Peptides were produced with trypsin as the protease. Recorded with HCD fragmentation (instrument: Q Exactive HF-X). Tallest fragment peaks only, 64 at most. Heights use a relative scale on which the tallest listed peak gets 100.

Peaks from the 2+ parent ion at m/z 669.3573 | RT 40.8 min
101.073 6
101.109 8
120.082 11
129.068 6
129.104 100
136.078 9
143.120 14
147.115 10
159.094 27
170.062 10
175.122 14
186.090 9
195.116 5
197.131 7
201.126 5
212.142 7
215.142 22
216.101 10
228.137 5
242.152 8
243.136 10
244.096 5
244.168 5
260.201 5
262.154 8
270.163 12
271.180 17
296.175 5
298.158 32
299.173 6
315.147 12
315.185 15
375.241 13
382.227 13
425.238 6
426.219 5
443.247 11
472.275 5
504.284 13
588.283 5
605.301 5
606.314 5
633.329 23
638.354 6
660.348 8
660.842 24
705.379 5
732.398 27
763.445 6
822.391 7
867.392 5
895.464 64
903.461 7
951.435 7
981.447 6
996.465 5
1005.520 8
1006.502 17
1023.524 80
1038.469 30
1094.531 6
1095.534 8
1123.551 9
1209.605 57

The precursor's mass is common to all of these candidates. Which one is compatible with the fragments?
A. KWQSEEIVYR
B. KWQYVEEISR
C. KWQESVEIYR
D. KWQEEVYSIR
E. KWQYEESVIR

Answer: B
Matching the b and y ions to the spectrum gives 7 for A, 14 for B, 7 for C, 8 for D and 10 for E.

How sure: firm
Fragment matches: Q immonium (101.07), a1 (101.11), Y immonium (136.08), W immonium (159.09), y1 (175.12), IS internal (201.13), EI-CO internal (215.14), EI internal (243.14), y2 (262.15), b2-NH3 (298.16), WQ internal (315.15), b2 (315.19), y3 (375.24), b3-H2O (425.24), b3-NH3 (426.22), b3 (443.25), y4 (504.28), y9++ (605.30), b4 (606.31), y5 (633.33), precursor-H2O++ (660.35), precursor-NH3++ (660.84), b5 (705.38), y6 (732.40), y7 (895.46), y8-H2O (1005.52), y8-NH3 (1006.50), y8 (1023.52), y9 (1209.61)